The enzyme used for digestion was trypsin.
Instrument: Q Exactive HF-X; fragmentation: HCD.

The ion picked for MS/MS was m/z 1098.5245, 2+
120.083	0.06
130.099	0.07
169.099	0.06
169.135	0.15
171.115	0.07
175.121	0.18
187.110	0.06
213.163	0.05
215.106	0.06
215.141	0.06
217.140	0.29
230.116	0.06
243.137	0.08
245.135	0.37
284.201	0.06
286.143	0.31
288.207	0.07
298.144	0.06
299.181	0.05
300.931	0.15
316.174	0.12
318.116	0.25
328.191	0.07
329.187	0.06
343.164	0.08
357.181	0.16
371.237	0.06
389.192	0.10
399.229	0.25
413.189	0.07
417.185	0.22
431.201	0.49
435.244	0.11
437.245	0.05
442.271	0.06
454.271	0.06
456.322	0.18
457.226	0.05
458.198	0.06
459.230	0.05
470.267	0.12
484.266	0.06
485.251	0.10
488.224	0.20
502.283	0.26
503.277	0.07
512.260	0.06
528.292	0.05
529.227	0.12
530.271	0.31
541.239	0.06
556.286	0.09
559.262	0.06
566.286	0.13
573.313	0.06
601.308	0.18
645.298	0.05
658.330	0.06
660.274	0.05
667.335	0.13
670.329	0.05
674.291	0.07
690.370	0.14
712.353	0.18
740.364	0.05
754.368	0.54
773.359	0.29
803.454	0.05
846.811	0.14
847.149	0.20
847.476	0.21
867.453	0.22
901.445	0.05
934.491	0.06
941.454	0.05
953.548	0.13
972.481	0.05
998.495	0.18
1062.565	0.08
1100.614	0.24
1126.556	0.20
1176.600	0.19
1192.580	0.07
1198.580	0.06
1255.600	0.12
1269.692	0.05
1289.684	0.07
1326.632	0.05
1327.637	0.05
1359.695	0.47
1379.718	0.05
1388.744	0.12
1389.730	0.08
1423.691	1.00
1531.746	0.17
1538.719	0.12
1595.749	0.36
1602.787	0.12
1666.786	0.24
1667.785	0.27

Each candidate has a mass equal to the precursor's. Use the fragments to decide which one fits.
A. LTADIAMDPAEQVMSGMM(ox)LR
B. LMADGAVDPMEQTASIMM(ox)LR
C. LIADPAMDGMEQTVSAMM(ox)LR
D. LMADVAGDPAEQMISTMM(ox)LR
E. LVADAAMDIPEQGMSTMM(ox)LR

Option D: LMADVAGDPAEQMISTMM(ox)LR. Looking at matched b and y ions, we get 5 for A, 15 for B, 4 for C, 24 for D and 11 for E.

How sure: 0.95
Other candidates: LMADVAGDPAEQMISTM(ox)MLR (confidence 0.05)
Peak annotations, taking the likeliest candidate: PA internal at 169.099, VA internal at 171.115, y1 at 175.121, DV-CO internal at 187.110, DV internal at 215.106, a2 at 217.140, b2 at 245.135, ADV internal at 286.143, y2 at 288.207, PAE internal at 298.144, b3 at 316.174, MAD internal at 318.116, DVAG internal at 343.164, ADVA internal at 357.181, b4-H2O at 413.189, MADV internal at 417.185, b4 at 431.201, y3 at 435.244, b5-H2O at 512.260, b5 at 530.271, y4 at 566.286, a6 at 573.313, b6 at 601.308, b7 at 658.330, y5 at 667.335, PAEQMI internal at 670.329, y6-CH4SO at 690.370, y12(2+) at 712.353, y6 at 754.368, b8 at 773.359, y7-CH4SO at 803.454, y7 at 867.453, y8-CH4SO at 934.491, b10 at 941.454, y8 at 998.495, y9 at 1126.556, y10 at 1255.600, y11 at 1326.632, y11 13C at 1327.637, y12-CH4SO at 1359.695, y12 at 1423.691, y14-CH4SO at 1531.746, y13 at 1538.719, y14 at 1595.749, y15-CH4SO at 1602.787, y15 at 1666.786, y15 13C at 1667.785